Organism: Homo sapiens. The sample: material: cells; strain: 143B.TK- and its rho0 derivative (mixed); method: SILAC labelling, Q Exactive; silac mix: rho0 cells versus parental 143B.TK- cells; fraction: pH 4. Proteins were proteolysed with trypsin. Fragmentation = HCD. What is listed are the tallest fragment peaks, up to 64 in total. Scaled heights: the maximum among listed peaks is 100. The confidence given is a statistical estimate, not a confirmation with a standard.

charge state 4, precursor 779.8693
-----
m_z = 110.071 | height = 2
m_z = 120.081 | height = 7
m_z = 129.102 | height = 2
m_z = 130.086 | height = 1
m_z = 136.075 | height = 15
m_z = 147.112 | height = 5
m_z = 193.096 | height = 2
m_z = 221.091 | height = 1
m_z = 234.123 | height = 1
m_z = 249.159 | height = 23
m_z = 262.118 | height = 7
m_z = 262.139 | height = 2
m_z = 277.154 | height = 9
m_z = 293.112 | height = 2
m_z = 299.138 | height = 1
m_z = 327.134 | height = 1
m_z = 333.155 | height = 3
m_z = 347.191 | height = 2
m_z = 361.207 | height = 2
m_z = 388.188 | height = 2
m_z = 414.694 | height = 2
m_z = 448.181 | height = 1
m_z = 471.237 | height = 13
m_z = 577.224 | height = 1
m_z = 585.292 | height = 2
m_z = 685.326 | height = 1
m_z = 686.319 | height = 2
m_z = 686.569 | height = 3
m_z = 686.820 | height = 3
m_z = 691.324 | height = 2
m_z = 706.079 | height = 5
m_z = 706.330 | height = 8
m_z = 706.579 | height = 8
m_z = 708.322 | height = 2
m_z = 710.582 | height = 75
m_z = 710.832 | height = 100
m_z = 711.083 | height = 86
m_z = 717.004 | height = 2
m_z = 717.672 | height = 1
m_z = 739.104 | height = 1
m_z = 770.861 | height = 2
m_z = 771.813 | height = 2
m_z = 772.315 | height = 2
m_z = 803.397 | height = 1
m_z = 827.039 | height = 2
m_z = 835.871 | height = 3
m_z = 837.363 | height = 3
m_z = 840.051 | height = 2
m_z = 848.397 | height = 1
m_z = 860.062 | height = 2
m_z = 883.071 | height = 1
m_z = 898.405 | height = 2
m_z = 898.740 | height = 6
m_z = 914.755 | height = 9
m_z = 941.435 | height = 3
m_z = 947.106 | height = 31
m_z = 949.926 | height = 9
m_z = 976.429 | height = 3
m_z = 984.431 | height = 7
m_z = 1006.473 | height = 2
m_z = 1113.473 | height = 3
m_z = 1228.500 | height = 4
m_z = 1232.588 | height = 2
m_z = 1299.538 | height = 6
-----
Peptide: YLPPQTVDHISQEHEGDLDLHTNDVDK picked at isotope +1
Conf.: 0.90
Modifications: none; Matched intensity: 76%; Source protein: Brefeldin A-inhibited guanine nucleotide-exchange protein 1 (ARFGEF1, Q9Y6D6); Taxon: Homo sapiens; Observed mass: 3115.448 Da (M+1 peak); Order taken from the database: Y1-L2, P4-I10, S11-D17, L18-D19, T22-D24
Fragment annotation:
y1: 147.112
y2: 262.139
y3: 361.207
y6: 691.324
y7++: 414.694
y8++: 471.237
y10++: 585.292
y17++: 976.429
y24+++: 914.755
y24++++: 686.319
y25+++: 947.106
y25++++: 710.582
b2: 277.154
y1-H2O: 129.102
y1-NH3: 130.086
a2: 249.159
Imm-H: 110.071
Imm-Y: 136.075
y24++++ 13C: 686.569
y24++++ 13C2: 686.820
y25++++ 13C: 710.832
y25++++ 13C2: 711.083